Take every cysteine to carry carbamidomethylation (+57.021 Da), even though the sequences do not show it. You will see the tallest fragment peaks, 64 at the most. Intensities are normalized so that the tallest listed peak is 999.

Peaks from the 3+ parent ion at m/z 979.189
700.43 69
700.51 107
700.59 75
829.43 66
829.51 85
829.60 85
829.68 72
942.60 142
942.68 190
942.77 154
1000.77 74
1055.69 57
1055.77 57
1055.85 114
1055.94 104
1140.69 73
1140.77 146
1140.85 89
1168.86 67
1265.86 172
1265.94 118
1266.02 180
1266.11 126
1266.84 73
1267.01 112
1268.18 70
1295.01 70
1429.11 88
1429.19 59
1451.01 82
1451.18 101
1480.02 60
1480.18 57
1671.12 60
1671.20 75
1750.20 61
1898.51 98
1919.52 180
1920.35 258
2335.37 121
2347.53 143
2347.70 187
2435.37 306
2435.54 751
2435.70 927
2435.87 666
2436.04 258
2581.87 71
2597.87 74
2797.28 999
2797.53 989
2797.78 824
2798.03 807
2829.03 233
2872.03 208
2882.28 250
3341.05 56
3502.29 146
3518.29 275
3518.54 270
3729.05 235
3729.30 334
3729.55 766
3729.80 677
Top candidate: IDLGTTNSVVSVIEGGQPIILENPEGQR [likely]
Measured neutral mass: 2934.545 Da
Fragment matches:
mz,ion
942.68,y8
1266.02,y11
2335.37,y22
1055.85,y9
700.51,y6
1451.18,y13
1429.11,b14
829.60,y7
1671.20,b17
1000.77,b10

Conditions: Species listed for the study: Mycoplasmoides genitalium G37 and Mycoplasma mycoides subsp. capri str. GM12. Cleavage enzyme: trypsin. The instrument used was LTQ Orbitrap Velos Pro. Expect fragment mass errors of up to 0.5 m/z.